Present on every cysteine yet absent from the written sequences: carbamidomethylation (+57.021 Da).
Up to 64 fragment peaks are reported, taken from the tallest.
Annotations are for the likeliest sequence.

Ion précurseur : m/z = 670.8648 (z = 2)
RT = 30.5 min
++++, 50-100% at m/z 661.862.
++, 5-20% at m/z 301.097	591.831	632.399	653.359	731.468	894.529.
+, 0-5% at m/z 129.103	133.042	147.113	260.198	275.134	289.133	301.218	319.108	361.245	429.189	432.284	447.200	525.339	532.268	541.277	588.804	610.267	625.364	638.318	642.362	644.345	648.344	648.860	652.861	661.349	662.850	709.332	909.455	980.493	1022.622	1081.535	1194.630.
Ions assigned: 129.103: y1-H2O | 133.042: immonium C(cam) | 147.113: y1 | 260.198: y2 | 289.133: internal-CK | 301.097: b3-H2O | 319.108: b3 | 361.245: y3 | 429.189: b4-H2O | 432.284: y4 | 447.200: b4 | 532.268: b10-H2O 2+ | 541.277: b10 2+ | 588.804: b11-H2O 2+ | 591.831: y10 2+ | 610.267: b5 | 632.399: y6 | 642.362: y11 2+ | 661.862: parent-H2O 2+ | 709.332: b6 | 731.468: y7 | 894.529: y8 | 909.455: b8 | 980.493: b9 | 1022.622: y9 | 1081.535: b10 | 1194.630: b11
Top candidate: GTCKYVSLATLK
ID confidence: 99%
Not ruled out: none
Calculated mass: 1339.7170 Da; Precursor error: -1.4 ppm; Share of listed intensity explained: 88%; Backbone bonds with an ion: 10 of 11; Residues the ladder does not order: S7-L8

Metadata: Sample conditions: run type: standard. Fragmentation mode: HCD. These are synthetic peptides, not a digest.